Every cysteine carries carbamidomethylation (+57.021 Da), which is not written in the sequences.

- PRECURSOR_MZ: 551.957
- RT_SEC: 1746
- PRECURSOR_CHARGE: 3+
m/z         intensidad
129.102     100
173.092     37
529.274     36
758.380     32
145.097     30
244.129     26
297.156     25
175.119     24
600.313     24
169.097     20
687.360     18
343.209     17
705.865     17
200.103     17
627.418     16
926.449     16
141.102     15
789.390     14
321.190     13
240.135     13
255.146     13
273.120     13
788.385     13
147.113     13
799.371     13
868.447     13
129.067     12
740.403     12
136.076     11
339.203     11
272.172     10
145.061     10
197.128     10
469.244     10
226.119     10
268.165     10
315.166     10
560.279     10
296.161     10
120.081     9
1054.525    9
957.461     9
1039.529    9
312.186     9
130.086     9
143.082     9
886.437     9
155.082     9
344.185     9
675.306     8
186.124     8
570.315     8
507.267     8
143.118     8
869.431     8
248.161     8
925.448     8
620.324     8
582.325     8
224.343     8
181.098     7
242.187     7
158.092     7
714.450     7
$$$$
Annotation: {"y1+ +R": 175.12, "y2+ +P": 272.17, "y3+ +A": 343.21, "y5+ +GE": 529.27, "y6+ +A": 600.31, "y8+ +GT": 758.38, "y9+ +Q": 886.44, "y11+ +PA": 1054.53, "y15++": 705.87, "b2+ +TA": 173.09, "b3+ +A": 244.13, "b4+ +A": 315.17, "y1-NH3+": 158.09, "y2-NH3+": 255.15, "b2-H2O+": 155.08, "b3-H2O+": 226.12, "b4-H2O+": 297.16, "b7-H2O+": 582.33, "a2+": 145.10, "int APA": 240.14}
ID: TAAALTAPAQGTAGEAPR - 99%
Molecular formula: C69H116N22O25
Calculated monoisotopic mass: 1652.8482 Da
Observed mass: 1652.849 Da
Stretches of unproven order: T1-A2, L5-A7, P8-A9, G11-T12, G14-E15
Probable co-eluting peptide: LKSGQVLHLDEANAR [z=3] - b2+ 242.19, y5+ 560.28, y6+ 675.31, y7+ 788.39, y8+ 925.45

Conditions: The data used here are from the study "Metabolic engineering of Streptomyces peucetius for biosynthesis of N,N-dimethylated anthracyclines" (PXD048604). The sample was obtained from Streptomyces peucetius subsp. caesius. Digestion was done with trypsin. Fragmentation by HCD; spectra measured on Q Exactive HF.